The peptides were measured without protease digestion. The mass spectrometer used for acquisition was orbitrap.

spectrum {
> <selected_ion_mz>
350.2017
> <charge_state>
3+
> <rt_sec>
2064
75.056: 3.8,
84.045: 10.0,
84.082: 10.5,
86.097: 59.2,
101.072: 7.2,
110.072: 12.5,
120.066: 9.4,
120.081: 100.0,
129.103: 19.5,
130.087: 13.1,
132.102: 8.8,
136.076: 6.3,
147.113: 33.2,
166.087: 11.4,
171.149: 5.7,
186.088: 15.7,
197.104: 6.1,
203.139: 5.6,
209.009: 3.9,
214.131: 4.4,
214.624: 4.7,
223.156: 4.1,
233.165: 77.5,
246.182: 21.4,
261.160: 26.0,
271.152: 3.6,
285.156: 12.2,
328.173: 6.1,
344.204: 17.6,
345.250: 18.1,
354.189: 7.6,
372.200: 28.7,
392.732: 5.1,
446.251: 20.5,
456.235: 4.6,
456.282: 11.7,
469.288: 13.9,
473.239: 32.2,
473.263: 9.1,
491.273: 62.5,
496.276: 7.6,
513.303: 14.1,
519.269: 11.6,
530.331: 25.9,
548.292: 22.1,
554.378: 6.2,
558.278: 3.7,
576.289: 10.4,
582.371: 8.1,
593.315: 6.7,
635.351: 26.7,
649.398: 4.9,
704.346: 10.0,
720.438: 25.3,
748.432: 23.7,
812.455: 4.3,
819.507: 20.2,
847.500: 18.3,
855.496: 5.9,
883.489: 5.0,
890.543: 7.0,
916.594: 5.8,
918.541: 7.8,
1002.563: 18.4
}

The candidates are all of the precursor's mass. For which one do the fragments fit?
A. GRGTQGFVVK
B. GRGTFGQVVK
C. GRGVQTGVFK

It is B, GRGTFGQVVK.

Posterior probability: 0.99
Interpreted peaks: 84.045: immonium Q-NH3, 84.082: immonium K-NH3, 101.072: immonium Q, 120.081: immonium F, 129.103: y1-H2O+, 130.087: y1-NH3+, 147.113: y1+, 197.104: b2-NH3+, 214.131: b2+, 246.182: y2+, 271.152: b3+, 285.156: int. GQV, 344.204: a4+, 345.250: y3+, 354.189: b4-H2O+, 372.200: b4+, 456.282: y4-NH3+, 491.273: a5+, 513.303: y5-NH3+, 519.269: b5+, 530.331: y5+, 548.292: a6+, 558.278: b6-H2O+, 576.289: b6+, 704.346: b7+